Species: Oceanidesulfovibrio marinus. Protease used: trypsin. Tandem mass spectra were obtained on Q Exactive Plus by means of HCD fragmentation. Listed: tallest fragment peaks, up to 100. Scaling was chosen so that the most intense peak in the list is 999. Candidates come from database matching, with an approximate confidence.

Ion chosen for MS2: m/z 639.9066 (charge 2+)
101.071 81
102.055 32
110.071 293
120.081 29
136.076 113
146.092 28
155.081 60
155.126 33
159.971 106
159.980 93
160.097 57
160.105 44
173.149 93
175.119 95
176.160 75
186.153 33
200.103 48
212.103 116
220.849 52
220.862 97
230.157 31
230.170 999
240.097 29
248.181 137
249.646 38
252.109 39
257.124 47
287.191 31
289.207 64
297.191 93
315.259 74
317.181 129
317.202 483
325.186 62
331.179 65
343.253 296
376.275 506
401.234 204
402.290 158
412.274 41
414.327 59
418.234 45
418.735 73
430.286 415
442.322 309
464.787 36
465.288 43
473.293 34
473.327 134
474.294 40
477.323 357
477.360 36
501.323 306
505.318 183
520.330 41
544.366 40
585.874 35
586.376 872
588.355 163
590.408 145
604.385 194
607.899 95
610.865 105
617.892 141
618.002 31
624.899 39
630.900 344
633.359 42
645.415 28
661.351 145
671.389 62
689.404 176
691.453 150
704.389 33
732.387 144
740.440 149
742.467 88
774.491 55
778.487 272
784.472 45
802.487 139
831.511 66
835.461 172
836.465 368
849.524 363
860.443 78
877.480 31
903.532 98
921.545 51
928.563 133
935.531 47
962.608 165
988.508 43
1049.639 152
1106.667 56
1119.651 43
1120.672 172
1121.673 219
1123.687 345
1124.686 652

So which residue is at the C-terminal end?
The residue is lysine (K).

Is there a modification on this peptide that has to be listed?
Yes, the following: a TMT 6/10/11-plex tag on the N-terminus and a TMT 6/10/11-plex tag on K8.

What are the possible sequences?
(+229.16)-SIASTITK(+229.16)
Probability correct: 99%
Alternatives: -

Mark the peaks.
whole tag 230.170, a1 289.207, b1 317.202, y1 376.275, a2 402.290, b2-H2O 412.274, b2 430.286, y7-NH3^2+ 473.293, a3 473.327, y2 477.323, b3 501.323, b4 588.355, y3 590.408, parent-H2O^2+ 630.900, b5-H2O 671.389, b5 689.404, y4 691.453, y5 778.487, b6-H2O 784.472, b6 802.487, y6-H2O 831.511, y6 849.524, b7 903.532, y7 962.608
Another precursor seems to contribute: (+229.16)-GNPYAQQPGGIVEK(+229.16) (3+, m/z 639.36): b2 401.234, y2 505.318, y3 604.385, b4 661.351, b5 732.387, y5 774.491, b6 860.443, y7 928.563, b7 988.508